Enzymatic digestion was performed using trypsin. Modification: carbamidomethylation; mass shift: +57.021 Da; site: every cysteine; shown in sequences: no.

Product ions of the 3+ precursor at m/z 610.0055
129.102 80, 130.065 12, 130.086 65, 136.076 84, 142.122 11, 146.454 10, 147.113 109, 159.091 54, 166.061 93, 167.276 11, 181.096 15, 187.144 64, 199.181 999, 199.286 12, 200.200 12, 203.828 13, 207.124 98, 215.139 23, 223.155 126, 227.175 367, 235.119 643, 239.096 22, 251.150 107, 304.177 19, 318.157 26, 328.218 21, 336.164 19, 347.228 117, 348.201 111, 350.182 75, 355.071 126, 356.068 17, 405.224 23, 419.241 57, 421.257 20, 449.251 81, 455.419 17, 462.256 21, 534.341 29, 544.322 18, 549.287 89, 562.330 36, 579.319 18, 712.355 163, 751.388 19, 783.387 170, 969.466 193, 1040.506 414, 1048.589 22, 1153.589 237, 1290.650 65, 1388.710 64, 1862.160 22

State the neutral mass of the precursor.
The expression (m/z − 1.00728) × 3 evaluates to 1826.995 Da.

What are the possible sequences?
LLLTPHIAWAYSDSLK [0.99]

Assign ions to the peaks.
199.181 a(2)
235.119 PH internal
1040.506 y(9)
227.175 b(2)
1153.589 y(10)
969.466 y(8)
783.387 y(7)
712.355 y(6)
223.155 HI-CO internal
347.228 y(3)
348.201 PHI internal
147.113 y(1)
251.150 HI internal
207.124 PH-CO internal
549.287 y(5)
136.076 imm(Y)
449.251 LTPH internal
129.102 y(1)-H2O
1290.650 y(11)
130.086 y(1)-NH3
187.144 LT-CO internal
419.241 PHIA internal
159.091 imm(W)
318.157 TPH-H2O internal
215.139 LT internal
462.256 y(4)
328.218 LLT internal
336.164 TPH internal

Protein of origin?
Hydroxyacid dehydrogenase (B0X56_06060, A0ABD6QWB8, Helicobacter pylori), residues 281 to 296 (shared; other genes: 40).